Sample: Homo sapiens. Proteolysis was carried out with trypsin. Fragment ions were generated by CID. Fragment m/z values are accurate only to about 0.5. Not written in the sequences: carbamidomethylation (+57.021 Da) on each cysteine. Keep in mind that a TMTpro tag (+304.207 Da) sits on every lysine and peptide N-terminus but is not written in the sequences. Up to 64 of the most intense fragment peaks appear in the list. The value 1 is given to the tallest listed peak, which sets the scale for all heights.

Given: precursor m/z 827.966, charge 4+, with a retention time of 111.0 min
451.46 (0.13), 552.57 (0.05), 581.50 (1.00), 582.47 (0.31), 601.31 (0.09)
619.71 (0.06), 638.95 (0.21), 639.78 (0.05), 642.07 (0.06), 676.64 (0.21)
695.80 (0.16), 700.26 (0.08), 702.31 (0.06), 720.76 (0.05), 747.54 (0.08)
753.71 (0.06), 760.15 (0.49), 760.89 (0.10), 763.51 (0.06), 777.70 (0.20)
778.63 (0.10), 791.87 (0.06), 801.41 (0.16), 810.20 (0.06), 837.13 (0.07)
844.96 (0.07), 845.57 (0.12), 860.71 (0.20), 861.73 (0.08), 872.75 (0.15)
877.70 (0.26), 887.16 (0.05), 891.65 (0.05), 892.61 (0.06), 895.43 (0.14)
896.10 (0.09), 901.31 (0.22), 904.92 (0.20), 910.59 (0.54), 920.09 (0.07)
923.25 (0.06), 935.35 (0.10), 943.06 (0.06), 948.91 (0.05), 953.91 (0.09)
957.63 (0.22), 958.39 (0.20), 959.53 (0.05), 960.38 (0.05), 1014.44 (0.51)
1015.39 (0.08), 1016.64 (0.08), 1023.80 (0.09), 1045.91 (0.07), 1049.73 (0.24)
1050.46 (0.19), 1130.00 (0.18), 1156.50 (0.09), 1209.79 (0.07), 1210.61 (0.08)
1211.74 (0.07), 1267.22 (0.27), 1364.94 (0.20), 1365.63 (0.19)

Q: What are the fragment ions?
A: 581.50 = y5+; 777.70 = y7+ +PV; 891.65 = y8+ +N; 642.07 = y11++ +ACC; 896.10 = y16++; 747.54 = b4+; 860.71 = b5+ +L; 695.80 = b7++ +PK; 760.15 = b8++ +E; 872.75 = b10++ +PQ; 901.31 = b11++ +G; 1014.44 = b13++ +II; 1049.73 = b14++ +A; 1130.00 = b15++ +C; 1209.79 = b16++ +C; 1364.94 = b19++ +NPV; 957.63 = b6+ or b12++; 582.47 = y5+ isotope; 778.63 = y7+ isotope; 861.73 = b5+ isotope

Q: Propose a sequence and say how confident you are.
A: IAEELPKEPQGIIACCNPVPPLVR (prob. 99%)

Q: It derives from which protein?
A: Exosome complex component 10 (EXOSC10, Q01780), residues 540 to 563.

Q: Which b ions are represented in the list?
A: b4, b5, b7, b8, b10, b11, b13, b14, b15, b16 and b19.